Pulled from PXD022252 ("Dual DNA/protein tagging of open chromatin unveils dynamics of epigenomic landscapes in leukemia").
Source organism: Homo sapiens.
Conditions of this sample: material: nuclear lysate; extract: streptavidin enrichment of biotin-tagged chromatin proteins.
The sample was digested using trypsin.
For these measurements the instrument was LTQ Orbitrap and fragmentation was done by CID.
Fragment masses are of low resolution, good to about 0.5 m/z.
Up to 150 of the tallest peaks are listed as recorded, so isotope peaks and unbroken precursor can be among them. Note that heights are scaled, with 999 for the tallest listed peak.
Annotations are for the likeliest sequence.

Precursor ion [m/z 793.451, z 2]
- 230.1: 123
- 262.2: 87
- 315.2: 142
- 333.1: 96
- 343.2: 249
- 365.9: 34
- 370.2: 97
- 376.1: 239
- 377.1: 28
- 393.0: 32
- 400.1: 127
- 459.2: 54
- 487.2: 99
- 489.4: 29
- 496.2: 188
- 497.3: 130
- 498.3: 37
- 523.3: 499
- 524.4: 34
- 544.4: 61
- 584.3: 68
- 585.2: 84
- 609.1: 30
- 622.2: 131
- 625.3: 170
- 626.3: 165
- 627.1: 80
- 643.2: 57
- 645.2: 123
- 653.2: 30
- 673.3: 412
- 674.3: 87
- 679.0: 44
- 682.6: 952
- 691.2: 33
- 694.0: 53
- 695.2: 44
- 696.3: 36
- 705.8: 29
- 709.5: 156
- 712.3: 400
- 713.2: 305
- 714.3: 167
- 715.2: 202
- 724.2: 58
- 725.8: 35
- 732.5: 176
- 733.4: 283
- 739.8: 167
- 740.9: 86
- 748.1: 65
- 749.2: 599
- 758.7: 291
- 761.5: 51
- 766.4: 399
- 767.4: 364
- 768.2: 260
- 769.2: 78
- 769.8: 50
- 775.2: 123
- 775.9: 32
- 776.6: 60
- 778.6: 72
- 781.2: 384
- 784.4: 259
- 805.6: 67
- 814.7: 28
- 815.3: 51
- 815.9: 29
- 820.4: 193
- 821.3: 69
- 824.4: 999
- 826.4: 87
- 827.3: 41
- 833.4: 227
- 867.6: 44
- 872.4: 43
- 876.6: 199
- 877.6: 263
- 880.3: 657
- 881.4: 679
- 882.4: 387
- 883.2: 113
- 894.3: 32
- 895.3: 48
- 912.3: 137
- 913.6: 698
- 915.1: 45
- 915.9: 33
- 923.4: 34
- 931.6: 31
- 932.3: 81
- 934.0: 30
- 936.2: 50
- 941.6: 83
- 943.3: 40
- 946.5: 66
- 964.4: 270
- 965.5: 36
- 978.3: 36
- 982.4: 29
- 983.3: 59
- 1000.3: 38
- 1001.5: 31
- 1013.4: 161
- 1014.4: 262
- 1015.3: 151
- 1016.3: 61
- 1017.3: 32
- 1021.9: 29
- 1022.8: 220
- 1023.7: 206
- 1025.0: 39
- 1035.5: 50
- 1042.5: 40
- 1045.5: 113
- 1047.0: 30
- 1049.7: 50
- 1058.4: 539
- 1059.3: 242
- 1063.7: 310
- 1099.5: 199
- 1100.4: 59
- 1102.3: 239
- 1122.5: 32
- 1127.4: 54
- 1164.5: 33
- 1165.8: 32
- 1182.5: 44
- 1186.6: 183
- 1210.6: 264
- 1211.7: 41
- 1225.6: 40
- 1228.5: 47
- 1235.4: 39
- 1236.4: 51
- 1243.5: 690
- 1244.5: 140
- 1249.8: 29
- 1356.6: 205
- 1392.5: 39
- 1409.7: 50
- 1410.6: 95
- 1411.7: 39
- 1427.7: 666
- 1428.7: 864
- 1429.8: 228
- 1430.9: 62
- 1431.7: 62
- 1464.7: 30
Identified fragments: 315.2: a1+, 343.2: b1+, 376.1: y1+, 377.1: y1+ isotope, 400.1: b2+, 459.2: a3+, 487.2: b3+, 523.3: y2+, 524.4: y2+ isotope, 544.4: b4+, 622.2: y3+ or y10++, 673.3: b5+, 674.3: b5+ isotope, 709.5: y4+, 766.4: y5+, 784.4: p-H2O++, 820.4: b6+, 821.3: b6+ isotope, 913.6: y6+, 946.5: b8-H2O+, 964.4: b8+, 965.5: b8+ isotope, 1042.5: y7+, 1045.5: b9-H2O+, 1063.7: b9+, 1099.5: y8+, 1100.4: y8+ isotope, 1186.6: y9+, 1210.6: b10+, 1211.7: b10+ isotope, 1225.6: y10-H2O+, 1243.5: y10+, 1244.5: y10+ isotope
Likeliest peptide: (tmt)-IGSGEFGSVFK(tmt) [99%]
PTMs: a TMT 6/10/11-plex tag on the N-terminus and a TMT 6/10/11-plex tag on K11
Calculated mass: 1584.8917 Da
Share of listed intensity explained: 27%
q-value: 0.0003
Source protein: Wee1-like protein kinase (WEE1, P30291)
Residues: 305-315
Protein's organism: Homo sapiens
Measured neutral mass: 1584.887 Da